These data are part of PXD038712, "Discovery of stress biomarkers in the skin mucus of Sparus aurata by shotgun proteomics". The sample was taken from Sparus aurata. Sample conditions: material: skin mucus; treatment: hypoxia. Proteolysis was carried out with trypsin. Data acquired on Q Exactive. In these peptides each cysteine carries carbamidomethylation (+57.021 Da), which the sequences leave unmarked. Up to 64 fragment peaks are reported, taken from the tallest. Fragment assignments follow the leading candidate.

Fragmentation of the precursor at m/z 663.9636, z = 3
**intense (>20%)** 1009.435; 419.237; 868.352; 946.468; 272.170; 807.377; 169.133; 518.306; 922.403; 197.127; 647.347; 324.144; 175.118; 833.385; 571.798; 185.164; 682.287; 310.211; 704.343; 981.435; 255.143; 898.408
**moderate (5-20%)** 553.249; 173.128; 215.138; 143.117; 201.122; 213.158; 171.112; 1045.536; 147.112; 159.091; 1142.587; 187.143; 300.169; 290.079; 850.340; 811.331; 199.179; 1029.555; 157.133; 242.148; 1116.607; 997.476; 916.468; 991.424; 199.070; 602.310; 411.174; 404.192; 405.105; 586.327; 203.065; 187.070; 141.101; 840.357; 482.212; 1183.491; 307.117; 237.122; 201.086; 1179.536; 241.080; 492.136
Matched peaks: 143.117 -> internal GL-28 | 159.091 -> imm W | 171.112 -> internal GL | 173.128 -> internal LS-28 | 175.118 -> y1 | 187.070 -> internal EG | 201.086 -> internal AE | 201.122 -> internal LS | 203.065 -> internal SD | 255.143 -> y2-17 | 272.170 -> y2 | 290.079 -> internal CE | 324.144 -> b2 | 404.192 -> y6^2 | 405.105 -> internal DCE | 411.174 -> b3 | 419.237 -> y3 | 482.212 -> b4 | 492.136 -> internal SDCE | 518.306 -> y4 | 553.249 -> b5 | 647.347 -> y5 | 682.287 -> b6 | 807.377 -> y6 | 811.331 -> b7 | 840.357 -> a8 | 850.340 -> b8-18 | 868.352 -> b8 | 922.403 -> y7 | 981.435 -> b9 | 991.424 -> y8-18 | 1009.435 -> y8 | 1179.536 -> y10 | 1183.491 -> b11
Assignment: WHSAAEEGLSDCEVFPR
Est. probability: 99%
Mods: only the fixed ones | Theoretical neutral mass: 1988.8687 Da | Precursor mass error: +0.1 ppm | Share of listed intensity explained: 61% | Backbone bonds with an ion: 15 of 16 | Protein: Heat shock protein 4b (HSPA4, A0A671WZR4) | Protein positions: 406-422 | Precursor neutral mass: 1988.869 Da | Residues the ladder does not order: W1-H2